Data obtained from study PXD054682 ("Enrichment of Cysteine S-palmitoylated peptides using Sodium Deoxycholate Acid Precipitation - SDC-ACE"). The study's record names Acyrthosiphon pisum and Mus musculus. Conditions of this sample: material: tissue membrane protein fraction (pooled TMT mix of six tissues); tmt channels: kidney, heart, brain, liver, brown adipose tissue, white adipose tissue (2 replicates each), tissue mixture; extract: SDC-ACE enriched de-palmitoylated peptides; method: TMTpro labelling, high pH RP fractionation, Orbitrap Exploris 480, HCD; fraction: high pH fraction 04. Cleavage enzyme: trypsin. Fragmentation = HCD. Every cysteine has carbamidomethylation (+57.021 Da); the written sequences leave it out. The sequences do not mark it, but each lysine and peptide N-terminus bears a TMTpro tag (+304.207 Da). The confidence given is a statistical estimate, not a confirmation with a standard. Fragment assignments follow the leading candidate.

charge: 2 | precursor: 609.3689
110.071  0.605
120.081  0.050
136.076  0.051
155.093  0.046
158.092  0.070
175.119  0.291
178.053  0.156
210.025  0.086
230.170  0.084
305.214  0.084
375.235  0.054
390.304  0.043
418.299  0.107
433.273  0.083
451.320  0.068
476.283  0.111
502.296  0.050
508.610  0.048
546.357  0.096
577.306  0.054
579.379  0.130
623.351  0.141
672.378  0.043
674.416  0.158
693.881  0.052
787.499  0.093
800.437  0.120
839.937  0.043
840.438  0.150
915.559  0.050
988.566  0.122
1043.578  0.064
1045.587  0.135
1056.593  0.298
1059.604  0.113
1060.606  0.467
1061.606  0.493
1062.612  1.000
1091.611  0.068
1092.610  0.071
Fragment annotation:
175.12: y(1)
672.38: y(5)
800.44: y(6)
418.30: b(1)
546.36: b(2)
674.42: b(3)
787.50: b(4)
915.56: b(5)
158.09: y(1)-NH3
390.30: a(1)
305.21: intact tag
Best hit: IQQLQQR
Est. probability: 98%
Modifications: only the fixed ones
Elemental formula: C46[13C]7H93N15[15N]2O15
Monoisotopic mass: 1216.7213 Da
Matched intensity: 19%
Backbone bonds with an ion: 6 of 6
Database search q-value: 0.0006
Precursor neutral mass: 1216.723 Da